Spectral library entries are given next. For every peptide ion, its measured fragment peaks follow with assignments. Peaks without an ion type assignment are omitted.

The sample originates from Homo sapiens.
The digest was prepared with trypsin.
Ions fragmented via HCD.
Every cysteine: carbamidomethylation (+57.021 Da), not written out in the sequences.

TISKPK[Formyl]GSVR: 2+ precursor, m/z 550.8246
187.1441 → 100 [a2]
671.3835 → 84 [y6]
886.5100 → 41 [y8]
216.1343 → 32 [int. SK]
336.1956 → 19 [y6^2]
175.1191 → 18 [y1]
254.1501 → 12 [int. PK[Formyl]]
215.1389 → 11 [b2]
198.1237 → 9 [int. SK-H2O]
574.3286 → 8 [y5]
654.3553 → 8 [y6-NH3]
799.4807 → 8 [y7]
418.2401 → 7 [y4]
226.1547 → 6 [int. KP]
398.2026 → 5 [int. PK[Formyl]GS]
311.1724 → 5 [int. PK[Formyl]G]
653.3693 → 4 [y6-H2O]
400.2431 → 3 [y7^2]
869.4867 → 3 [y8-NH3]
868.4961 → 3 [y8-H2O]
469.2768 → 3 [int. SKPK[Formyl]]
158.0922 → 3 [y1-NH3]
112.0873 → 2 [imm(R-NH3)]
274.1880 → 2 [y2]
557.3050 → 2 [y5-NH3]
391.7277 → 2 [y7-NH3^2]
302.1721 → 1 [b3]
497.2734 → 1 [int. PK[Formyl]GSV]
401.2156 → 1 [y4-NH3]
301.1505 → 1 [int. K[Formyl]GS]
Confidence in the match: very likely, 90%

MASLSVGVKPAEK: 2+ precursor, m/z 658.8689
444.2462 → 100 [y4]
728.4295 → 62 [y7]
914.5325 → 56 [y9]
129.1025 → 41 [y1-H2O]
175.0902 → 38 [a2]
290.1179 → 36 [b3]
272.1064 → 30 [b3-H2O]
203.0851 → 30 [b2]
104.0535 → 28 [imm(M)]
827.4972 → 26 [y8]
1114.6461 → 23 [y11]
147.1131 → 23 [y1]
572.3396 → 22 [y5]
457.7702 → 17 [y9^2]
102.0555 → 17 [imm(E)]
557.8279 → 13 [y11^2]
671.4099 → 12 [y6]
1027.6201 → 10 [y10]
426.2350 → 10 [y4-H2O]
130.0868 → 10 [y1-NH3]
385.1891 → 10 [b4-H2O]
Confidence in the match: near certain, 99%